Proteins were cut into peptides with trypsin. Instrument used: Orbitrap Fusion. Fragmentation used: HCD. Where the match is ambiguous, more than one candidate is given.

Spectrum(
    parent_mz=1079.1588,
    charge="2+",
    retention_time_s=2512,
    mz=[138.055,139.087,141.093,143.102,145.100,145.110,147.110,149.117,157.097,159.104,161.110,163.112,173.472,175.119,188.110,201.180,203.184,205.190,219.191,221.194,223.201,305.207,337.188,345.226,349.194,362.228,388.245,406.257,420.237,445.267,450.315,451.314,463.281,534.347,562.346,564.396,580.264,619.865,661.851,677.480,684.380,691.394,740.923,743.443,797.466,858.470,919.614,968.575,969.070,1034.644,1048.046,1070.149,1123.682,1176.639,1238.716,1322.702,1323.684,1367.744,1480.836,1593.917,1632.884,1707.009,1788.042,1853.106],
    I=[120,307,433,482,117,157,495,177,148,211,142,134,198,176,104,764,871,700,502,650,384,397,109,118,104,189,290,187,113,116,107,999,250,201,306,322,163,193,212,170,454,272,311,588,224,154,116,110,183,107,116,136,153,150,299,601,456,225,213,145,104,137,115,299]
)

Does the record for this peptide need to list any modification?
Yes. On the peptide: an iTRAQ 8-plex tag on the N-terminus, an iTRAQ 8-plex tag on K5 and an iTRAQ 8-plex tag on K11.

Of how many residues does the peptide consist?
Length: 11 residues.

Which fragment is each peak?
y1 +K[iTRAQ8plex]	451.31
y2 +L	564.40
y3 +I	677.48
y5 +EI	919.61
y6 +D	1034.64
b1 +[iTRAQ8plex]-T	406.26
b2 +G	463.28
b3 +V	562.35
b4 +E	691.39
b5 +K[iTRAQ8plex]	1123.68
b6 +D	1238.72
b6^2	619.87
b7 +E	1367.74
b7^2	684.38
b8 +I	1480.84
b8^2	740.92
b9 +I	1593.92
b9^2	797.47
b10 +L	1707.01
b2-18	445.27
a3	534.35
p-18^2	1070.15

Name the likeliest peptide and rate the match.
[iTRAQ8plex]-TGVEK[iTRAQ8plex]DEIILK[iTRAQ8plex] (prob. 99%)

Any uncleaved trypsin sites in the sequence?
1 skipped, after K5.